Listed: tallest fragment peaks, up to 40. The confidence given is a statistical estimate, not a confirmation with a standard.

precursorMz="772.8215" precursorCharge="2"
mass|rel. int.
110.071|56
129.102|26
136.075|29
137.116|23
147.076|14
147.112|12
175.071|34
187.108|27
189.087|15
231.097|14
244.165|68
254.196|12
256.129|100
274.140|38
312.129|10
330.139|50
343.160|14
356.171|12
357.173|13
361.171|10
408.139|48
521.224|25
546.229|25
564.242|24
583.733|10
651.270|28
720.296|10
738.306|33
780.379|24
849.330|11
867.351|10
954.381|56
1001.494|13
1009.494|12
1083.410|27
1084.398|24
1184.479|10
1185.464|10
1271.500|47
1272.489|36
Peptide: SSVSTESESSSFHSS [confident]
Mods: none | Error: +0.7 ppm | Protein match: C-X-C chemokine receptor type 4 (CXCR4, P61073) | Taxon: Homo sapiens | Residues whose order the peaks leave open: S11-F12, H13-S14
Fragment matches:
256.129: b3-H2O
110.071: H immonium
954.381: y9
330.139: y3
1271.500: y12
274.140: b3
175.071: b2
738.306: y7
651.270: y6
187.108: int(SV)
1083.410: y10
546.229: y5-H2O
564.242: y5
189.087: int(ST)
343.160: b4-H2O
147.076: a2
231.097: int(TE)
849.330: y8-H2O
361.171: b4
1184.479: y11
312.129: y3-H2O
867.351: y8
720.296: b14(2+)
583.733: y11-H2O(2+)

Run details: Sample source (organism): Homo sapiens. Sample conditions: material: formalin-fixed paraffin-embedded tumor tissue; clinical group: diffuse large B-cell lymphoma; mixed: patient tumor and super-SILAC cell line standard; extract: tryptic peptides, strong anion exchange fractionation. For these spectra the fragmentation method was HCD.